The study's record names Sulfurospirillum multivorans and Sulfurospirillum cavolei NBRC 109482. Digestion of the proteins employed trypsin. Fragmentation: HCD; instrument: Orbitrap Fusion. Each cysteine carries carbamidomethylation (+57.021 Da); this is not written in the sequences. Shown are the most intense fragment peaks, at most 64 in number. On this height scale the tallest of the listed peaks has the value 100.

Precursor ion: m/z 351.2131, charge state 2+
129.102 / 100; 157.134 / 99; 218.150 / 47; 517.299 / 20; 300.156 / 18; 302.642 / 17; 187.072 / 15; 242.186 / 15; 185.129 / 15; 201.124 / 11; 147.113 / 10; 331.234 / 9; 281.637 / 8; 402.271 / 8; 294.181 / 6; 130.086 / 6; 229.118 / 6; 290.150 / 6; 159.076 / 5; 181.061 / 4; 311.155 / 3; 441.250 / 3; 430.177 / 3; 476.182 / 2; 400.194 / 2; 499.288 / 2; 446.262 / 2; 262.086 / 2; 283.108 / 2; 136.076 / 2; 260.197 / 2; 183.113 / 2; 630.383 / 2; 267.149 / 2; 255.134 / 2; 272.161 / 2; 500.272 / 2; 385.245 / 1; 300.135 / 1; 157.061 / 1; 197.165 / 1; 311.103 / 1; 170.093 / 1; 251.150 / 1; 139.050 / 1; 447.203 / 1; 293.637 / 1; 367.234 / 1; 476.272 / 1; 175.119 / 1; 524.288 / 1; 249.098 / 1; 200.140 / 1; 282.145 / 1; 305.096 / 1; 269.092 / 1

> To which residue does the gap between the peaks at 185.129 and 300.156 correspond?
The gap equals 115.027 and corresponds to aspartate (D), which has a residue mass of 115.027.

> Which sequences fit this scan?
ALDALKA (0.99)

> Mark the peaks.
157.134 a2
159.076 int(DA-CO)
185.129 b2
187.072 int(DA)
200.140 y2-H2O
201.124 y2-NH3
218.150 y2
229.118 int(LD)
242.186 int(LK)
272.161 a3
282.145 b3-H2O
300.156 b3
331.234 y3
385.245 y4-NH3
402.271 y4
499.288 y5-H2O
500.272 y5-NH3
517.299 y5
630.383 y6

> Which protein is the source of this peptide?
Isocitrate dehydrogenase [NADP] (icd, A0AA86ANI6, Sulfurospirillum multivorans), residues 739 to 745.